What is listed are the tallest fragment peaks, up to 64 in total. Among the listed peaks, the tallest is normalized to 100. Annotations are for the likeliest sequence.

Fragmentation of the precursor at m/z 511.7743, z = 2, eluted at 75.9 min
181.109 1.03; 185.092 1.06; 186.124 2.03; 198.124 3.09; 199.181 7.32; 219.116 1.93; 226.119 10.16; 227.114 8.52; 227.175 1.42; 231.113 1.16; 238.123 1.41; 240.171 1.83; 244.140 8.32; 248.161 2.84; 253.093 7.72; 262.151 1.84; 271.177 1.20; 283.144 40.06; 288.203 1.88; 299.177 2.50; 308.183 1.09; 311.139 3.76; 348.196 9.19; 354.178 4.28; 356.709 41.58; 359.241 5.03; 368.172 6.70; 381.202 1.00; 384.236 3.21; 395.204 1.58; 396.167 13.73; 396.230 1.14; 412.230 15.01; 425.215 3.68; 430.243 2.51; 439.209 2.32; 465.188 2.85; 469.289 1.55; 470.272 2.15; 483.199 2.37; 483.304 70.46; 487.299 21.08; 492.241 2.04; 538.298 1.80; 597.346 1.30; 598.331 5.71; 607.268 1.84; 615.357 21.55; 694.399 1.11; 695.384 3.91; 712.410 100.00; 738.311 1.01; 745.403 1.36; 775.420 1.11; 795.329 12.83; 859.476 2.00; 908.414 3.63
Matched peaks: 288.203 [y2]; 359.241 [y3]; 487.299 [y4]; 615.357 [y5]; 308.183 [y5(2+)]; 712.410 [y6]; 356.709 [y6(2+)]; 859.476 [y7]; 430.243 [y7(2+)]; 311.139 [b2]; 271.177 [y2-NH3]; 469.289 [y4-H2O]; 470.272 [y4-NH3]; 598.331 [y5-NH3]; 695.384 [y6-NH3]; 348.196 [y6-NH3(2+)]; 283.144 [a2]; 198.124 [int(PQ-CO)]; 226.119 [int(PQ)]; 354.178 [int(PQQ)]; 425.215 [int(PQQA)]; 538.298 [int(PQQAI)]
Sequence: YFPQQAIR (prob. 99%)
Modifications: none; Formula: C48H71N13O12; Calculated mass: 1021.5345 Da; Precursor mass error: -0.5 ppm; Bond coverage: 6 of 7; Source protein: 2-C-methyl-D-erythritol 4-phosphate cytidylyltransferase (ispD, Q8KCU3); Location: 205-212; Species: Chlorobaculum tepidum; Order not shown by the fragments: I7-R8
Probable co-eluting peptide: ILGMDTESR (2+), giving 227.175 [b2]; 262.151 [y2]; 492.241 [y4]; 607.268 [y5]; 738.311 [y6]; 795.329 [y7]; 908.414 [y8]

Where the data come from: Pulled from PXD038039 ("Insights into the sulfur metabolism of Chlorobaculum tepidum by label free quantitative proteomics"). Biological source: Chlorobaculum tepidum TLS. Sample conditions: material: whole cell lysate; time: 40 hours post incubation. The digesting enzyme was trypsin. Note that fragmentation was by HCD.